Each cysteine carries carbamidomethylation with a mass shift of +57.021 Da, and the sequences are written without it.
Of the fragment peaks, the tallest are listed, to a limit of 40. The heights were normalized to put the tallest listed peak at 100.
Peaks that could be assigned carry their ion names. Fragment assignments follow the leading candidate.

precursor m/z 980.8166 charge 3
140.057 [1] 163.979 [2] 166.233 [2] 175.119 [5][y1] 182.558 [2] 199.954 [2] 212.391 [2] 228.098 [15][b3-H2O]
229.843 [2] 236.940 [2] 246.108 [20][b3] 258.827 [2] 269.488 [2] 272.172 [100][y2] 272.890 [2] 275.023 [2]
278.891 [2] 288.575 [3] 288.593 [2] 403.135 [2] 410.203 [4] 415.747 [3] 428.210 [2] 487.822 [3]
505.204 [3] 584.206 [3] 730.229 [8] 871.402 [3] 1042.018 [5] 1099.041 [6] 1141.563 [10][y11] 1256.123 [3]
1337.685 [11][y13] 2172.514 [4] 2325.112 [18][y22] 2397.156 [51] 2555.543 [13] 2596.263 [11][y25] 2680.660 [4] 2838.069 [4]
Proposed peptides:
- SSAVSLAENGVMAEEKPVPQLNGSTGDPR (highly likely, 90%)
Mods: none | Calculated monoisotopic mass: 2939.4295 Da | Precursor mass error: -0.5 ppm | Explained intensity: 56% | Backbone bonds with an ion: 7 of 28 | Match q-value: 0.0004 | Source protein: Constitutive coactivator of PPAR-gamma-like protein 1 (FAM120A, Q6A0A9) | Protein positions: 1038-1066 | Taxon: Mus musculus | Neutral mass: 2939.428 Da | Order taken from the database: S1-A3, S5-A7, E8-K16, P17-V18, P19-D27

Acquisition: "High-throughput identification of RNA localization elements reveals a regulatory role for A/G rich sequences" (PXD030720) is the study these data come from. The sample material stems from Mus musculus. The study identifies RNA sequence elements in mouse 3′ UTRs that direct transcripts to neurites, using a massively parallel reporter assay in neuronal cell lines. Proteins binding the identified localization elements were found by pull-down with desthiobiotinylated RNA probes from lysates of differentiated CAD or N2a cells, followed by LC-MS/MS. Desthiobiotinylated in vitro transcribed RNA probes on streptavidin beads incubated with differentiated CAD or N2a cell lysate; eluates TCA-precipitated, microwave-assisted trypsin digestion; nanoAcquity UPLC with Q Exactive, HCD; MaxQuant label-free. Conditions of this sample: material: RNA pull-down eluate from differentiated neuronal cell lysate; extract: desthiobiotinylated RNA affinity purification. The protease here was trypsin. The peptides were measured on Q Exactive HF. Peaks come from MaxQuant's processed lists, in which most multiply charged fragments are given as 1+.